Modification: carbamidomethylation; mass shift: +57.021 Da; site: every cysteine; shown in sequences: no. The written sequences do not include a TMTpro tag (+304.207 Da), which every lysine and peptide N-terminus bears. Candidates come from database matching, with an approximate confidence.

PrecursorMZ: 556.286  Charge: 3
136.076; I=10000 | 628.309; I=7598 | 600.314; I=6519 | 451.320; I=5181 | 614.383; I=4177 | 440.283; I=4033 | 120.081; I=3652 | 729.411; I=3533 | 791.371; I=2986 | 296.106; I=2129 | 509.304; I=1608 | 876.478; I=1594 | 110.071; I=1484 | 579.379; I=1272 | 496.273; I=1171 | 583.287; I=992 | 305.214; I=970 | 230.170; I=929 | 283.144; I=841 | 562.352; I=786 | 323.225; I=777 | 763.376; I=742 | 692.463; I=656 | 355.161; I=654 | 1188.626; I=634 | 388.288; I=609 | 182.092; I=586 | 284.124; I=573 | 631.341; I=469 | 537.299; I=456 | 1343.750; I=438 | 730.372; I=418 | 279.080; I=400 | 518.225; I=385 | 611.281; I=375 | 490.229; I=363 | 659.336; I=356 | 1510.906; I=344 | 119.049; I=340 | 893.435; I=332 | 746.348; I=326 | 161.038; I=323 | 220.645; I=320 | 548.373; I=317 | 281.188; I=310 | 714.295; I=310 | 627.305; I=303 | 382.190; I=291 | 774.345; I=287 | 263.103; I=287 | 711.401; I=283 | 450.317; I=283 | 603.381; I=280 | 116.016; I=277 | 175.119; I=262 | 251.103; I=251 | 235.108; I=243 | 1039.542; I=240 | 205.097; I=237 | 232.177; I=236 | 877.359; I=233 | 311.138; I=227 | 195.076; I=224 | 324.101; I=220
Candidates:
#1 CYYFDYK, very high, 99%
PTMs: only the fixed ones
Calculated mass: 1665.8358 Da
Explained intensity: 63%
Bonds covered: 5 of 6
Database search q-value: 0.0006
Species: Rattus norvegicus
Neutral mass: 1665.836 Da
What each peak is: 451.32 y1 | 614.38 y2 | 729.41 y3 | 876.48 y4 | 1039.54 y5 | 628.31 b2 | 791.37 b3 | 711.40 y3-H2O | 600.31 a2 | 763.38 a3 | 235.11 internal-FD-CO | 263.10 internal-FD | 283.14 internal-YF-CO | 311.14 internal-YF | 120.08 immonium F | 136.08 immonium Y | 305.21 cleaved tag

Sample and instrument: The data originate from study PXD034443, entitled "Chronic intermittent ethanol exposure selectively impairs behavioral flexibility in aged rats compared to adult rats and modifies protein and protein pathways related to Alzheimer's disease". Source species: Rattus norvegicus. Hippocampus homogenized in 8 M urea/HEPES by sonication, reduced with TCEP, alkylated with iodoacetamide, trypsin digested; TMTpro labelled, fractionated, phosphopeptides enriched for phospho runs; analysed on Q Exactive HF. Sample details: material: hippocampus; time: young adult (8 weeks old at start); tmt mix: ethanol gavage and water gavage rats; fraction: 10. The protease used was trypsin. Which instrument? Q Exactive HF.